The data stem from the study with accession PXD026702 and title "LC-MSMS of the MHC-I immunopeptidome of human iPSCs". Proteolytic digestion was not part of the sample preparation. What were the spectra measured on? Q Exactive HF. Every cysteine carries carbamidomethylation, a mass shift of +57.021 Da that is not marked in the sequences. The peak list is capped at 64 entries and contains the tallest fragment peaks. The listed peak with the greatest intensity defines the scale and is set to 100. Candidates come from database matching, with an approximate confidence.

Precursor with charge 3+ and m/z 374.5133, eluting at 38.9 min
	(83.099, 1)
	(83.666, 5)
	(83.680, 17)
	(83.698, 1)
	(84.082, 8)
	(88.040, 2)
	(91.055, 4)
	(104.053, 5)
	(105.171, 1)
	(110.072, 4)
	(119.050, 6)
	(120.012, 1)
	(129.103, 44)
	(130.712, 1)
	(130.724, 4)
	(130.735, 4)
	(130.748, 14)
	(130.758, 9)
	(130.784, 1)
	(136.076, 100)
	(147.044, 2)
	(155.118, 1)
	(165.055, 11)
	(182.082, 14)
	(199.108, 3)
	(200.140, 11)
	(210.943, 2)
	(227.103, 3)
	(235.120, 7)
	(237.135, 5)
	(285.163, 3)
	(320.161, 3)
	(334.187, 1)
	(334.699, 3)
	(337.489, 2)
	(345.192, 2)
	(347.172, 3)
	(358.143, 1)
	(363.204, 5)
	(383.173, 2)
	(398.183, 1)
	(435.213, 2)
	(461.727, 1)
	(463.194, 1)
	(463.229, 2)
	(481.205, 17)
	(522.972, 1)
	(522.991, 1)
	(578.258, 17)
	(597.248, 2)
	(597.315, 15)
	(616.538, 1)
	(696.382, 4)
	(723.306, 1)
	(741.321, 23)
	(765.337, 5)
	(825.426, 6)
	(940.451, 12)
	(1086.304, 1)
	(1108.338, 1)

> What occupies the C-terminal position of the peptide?
Tyrosine, written Y.

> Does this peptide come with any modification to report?
No modification to report.

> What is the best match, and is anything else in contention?
AKYPHVEDY
Reliability: almost certain

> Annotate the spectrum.
ion	m/z
Y immonium	136.076
y6-H2O	741.321
internal-HVED	481.205
internal-PHVED	578.258
b5	597.315
y1	182.082
b8	940.451
b2	200.140
K-NH3 immonium	84.082
internal-PH	235.120
b7	825.426
internal-HV	237.135
b3	363.204
b6	696.382
H immonium	110.072
D immonium	88.040
b3-H2O	345.192
internal-PHVE	463.229
internal-PHV	334.187
b8-H2O^2	461.727
internal-YPH	398.183

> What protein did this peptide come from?
Proteasome activator complex subunit 3 (PSME3, P61289), residues 194 to 202.